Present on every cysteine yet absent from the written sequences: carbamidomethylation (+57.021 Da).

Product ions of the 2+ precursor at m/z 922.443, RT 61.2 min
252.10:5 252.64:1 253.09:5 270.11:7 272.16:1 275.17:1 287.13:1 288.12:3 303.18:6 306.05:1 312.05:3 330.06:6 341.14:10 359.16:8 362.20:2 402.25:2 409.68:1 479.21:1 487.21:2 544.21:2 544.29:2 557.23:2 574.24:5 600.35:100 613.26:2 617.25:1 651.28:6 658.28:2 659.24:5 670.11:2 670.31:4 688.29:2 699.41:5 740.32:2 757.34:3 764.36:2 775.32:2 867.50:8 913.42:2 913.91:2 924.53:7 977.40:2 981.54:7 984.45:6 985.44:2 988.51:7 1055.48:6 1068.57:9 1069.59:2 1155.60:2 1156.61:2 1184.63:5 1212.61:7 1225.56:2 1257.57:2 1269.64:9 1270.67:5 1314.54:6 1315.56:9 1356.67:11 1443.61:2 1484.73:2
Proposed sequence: [Carbamyl]-ASSAQSGGSSGGPAVPTVQR
Estimated confidence: fairly high
Modifications: carbamylation on the N-terminus
Molecular formula: C73H122N26O30
Cleavages seen: 13 of 19
Protein's organism: Homo sapiens
Observed mass: 1842.871 Da
Order not fixed by the main ion series: A1-A4, P13-A14, P16-T17, Q19-R20
Identified fragments: 287.13 = SAQ internal, 303.18 = y2, 402.25 = y3, 557.23 = b6-H2O, 600.35 = y5, 699.41 = y6, 867.50 = y8, 913.42 = precursor-H2O 2+, 924.53 = y9, 977.40 = b12, 981.54 = y10, 1068.57 = y11, 1155.60 = y12, 1212.61 = y13, 1269.64 = y14, 1356.67 = y15, 1484.73 = y16

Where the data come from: In terms of species, the sample is from Homo sapiens. Sample conditions: material: cell lysate tryptic digest; method: 1D RP UHPLC-MS/MS, 180 min gradient. Enzyme: trypsin. The technique used to fragment the peptides was HCD.